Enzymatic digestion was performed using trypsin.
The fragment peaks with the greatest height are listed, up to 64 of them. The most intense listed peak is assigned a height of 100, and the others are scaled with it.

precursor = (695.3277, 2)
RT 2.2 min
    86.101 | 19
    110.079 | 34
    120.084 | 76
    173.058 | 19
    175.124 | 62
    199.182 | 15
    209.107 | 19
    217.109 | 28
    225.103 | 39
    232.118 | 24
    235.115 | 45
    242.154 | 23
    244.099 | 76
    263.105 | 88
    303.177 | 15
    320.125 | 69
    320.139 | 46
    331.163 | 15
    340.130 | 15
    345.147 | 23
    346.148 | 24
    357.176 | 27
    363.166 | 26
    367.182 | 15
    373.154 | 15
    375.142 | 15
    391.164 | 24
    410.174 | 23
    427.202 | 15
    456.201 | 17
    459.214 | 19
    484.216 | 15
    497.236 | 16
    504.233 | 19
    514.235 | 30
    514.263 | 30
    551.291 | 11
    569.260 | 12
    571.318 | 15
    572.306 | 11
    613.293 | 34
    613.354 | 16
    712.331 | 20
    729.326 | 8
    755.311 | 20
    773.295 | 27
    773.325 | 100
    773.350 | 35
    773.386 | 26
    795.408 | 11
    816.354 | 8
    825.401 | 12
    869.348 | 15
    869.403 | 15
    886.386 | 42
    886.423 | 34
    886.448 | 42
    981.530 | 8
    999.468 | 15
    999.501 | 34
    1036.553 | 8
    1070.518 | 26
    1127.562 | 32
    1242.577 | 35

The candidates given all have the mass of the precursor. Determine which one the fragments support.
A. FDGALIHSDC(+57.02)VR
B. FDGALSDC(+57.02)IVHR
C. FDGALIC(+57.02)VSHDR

It is C, FDGALIC(+57.02)VSHDR. Ion matches (b and y): 11 for A, 10 for B and 14 for C.

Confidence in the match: high, 99%
Matched peaks: 120.084 -> a1, 173.058 -> int DG, 175.124 -> y1, 235.115 -> a2, 242.154 -> int GAL, 263.105 -> b2, 320.125 -> b3, 357.176 -> int DGAL, 363.166 -> a4, 373.154 -> b4-H2O, 391.164 -> b4, 410.174 -> y3-NH3, 427.202 -> y3, 504.233 -> b5, 514.235 -> y4, 613.293 -> y5, 755.311 -> y6-H2O, 773.325 -> y6, 869.403 -> y7-NH3, 886.423 -> y7, 981.530 -> y8-H2O, 999.501 -> y8, 1070.518 -> y9, 1127.562 -> y10, 1242.577 -> y11